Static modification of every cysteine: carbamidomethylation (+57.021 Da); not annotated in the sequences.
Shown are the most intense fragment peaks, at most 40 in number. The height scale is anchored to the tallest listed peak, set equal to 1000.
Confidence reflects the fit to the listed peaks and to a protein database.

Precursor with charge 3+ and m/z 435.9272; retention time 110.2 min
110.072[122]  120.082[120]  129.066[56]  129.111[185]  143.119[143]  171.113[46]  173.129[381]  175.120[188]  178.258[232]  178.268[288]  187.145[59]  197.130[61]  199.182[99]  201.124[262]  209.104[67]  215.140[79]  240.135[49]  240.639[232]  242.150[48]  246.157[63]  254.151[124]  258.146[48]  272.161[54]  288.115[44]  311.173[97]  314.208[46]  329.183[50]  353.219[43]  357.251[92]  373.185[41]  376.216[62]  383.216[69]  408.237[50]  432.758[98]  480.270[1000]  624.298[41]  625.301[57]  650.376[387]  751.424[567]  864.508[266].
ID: AGLSILTGIPHAR 99%
Modifications: none | Formula: C58H100N18O16 | Calculated monoisotopic mass: 1304.7565 Da | Error: +2.5 ppm | Share of listed intensity explained: 79% | Source protein: Hypothetical conserved protein (RHE_CH01283, Q2KAP8) | Precursor neutral mass: 1304.760 Da
Ion assignments: 175.120 is y1 +R, 246.157 is y2 +A, 383.216 is y3 +H, 480.270 is y4 +P, 240.639 is y4(2+), 650.376 is y6 +GI, 751.424 is y7 +T, 376.216 is y7(2+), 864.508 is y8 +L, 432.758 is y8(2+), 129.066 is b2 +AG, 242.150 is b3 +L, 329.183 is b4 +S, 311.173 is b4-H2O, 143.119 is internal-GL-CO, 171.113 is internal-GL, 173.129 is internal-LS-CO, 187.145 is internal-LT-CO, 197.130 is internal-LT-H2O, 201.124 is internal-LS, 209.104 is internal-HA, 215.140 is internal-LT, 240.135 is internal-GLS-H2O, 254.151 is internal-LTG-H2O, 258.146 is internal-GLS, 272.161 is internal-LTG, 314.208 is internal-LSI, 110.072 is immonium H

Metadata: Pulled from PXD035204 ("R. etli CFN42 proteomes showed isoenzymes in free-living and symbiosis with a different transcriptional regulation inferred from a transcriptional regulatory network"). Derived from Rhizobium etli CFN 42. Experimental condition: strain: CFN42; material: bacteroids from root nodules; setting: symbiosis with Phaseolus vulgaris; time: 18 days post-inoculation. For digestion, trypsin was used. Tandem mass spectra were obtained on LTQ by means of HCD fragmentation.